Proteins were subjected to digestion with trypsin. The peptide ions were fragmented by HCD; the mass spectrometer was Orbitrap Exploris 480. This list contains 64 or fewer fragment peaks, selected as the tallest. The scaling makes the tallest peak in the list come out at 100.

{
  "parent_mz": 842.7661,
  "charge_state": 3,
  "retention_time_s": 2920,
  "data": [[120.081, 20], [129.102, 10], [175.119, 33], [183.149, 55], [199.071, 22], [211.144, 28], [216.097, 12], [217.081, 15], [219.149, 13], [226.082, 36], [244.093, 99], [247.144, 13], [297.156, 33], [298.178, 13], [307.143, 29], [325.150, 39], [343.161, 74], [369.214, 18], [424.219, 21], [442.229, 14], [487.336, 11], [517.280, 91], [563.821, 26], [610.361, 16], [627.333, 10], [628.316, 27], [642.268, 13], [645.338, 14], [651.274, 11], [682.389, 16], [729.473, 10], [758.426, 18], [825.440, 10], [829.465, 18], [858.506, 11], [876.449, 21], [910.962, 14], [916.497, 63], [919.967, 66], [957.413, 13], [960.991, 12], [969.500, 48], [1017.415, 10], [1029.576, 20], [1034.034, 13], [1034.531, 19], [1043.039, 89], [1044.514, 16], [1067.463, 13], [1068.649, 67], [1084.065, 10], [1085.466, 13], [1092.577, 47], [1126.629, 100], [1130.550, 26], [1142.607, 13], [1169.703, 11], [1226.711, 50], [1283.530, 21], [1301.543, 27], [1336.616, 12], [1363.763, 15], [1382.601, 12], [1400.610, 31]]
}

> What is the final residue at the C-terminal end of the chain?
Arginine [R].

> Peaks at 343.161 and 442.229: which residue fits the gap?
The residue mass of valine (V) is 99.068, which matches the gap of 99.068.

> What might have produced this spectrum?
#1 ENVVFVSGSDEHGTPIEIEAIKR (99%)

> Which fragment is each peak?
175.12 -> y1, 487.34 -> y4, 858.51 -> y7, 1068.65 -> y9, 1169.70 -> y10, 1226.71 -> y11, 1363.76 -> y12, 682.39 -> y12++, 876.45 -> y16++, 919.97 -> y17++, 969.50 -> y18++, 1043.04 -> y19++, 1092.58 -> y20++, 244.09 -> b2, 343.16 -> b3, 442.23 -> b4, 910.96 -> y17-H2O++, 960.99 -> y18-NH3++, 1034.03 -> y19-H2O++, 1034.53 -> y19-NH3++, 1084.07 -> y20-NH3++, 226.08 -> b2-H2O, 325.15 -> b3-H2O, 424.22 -> b4-H2O, 216.10 -> a2, 183.15 -> internal-PI-CO, 211.14 -> internal-PI, 219.15 -> internal-VF-CO, 247.14 -> internal-VF, 369.21 -> internal-GTPI, 120.08 -> immonium F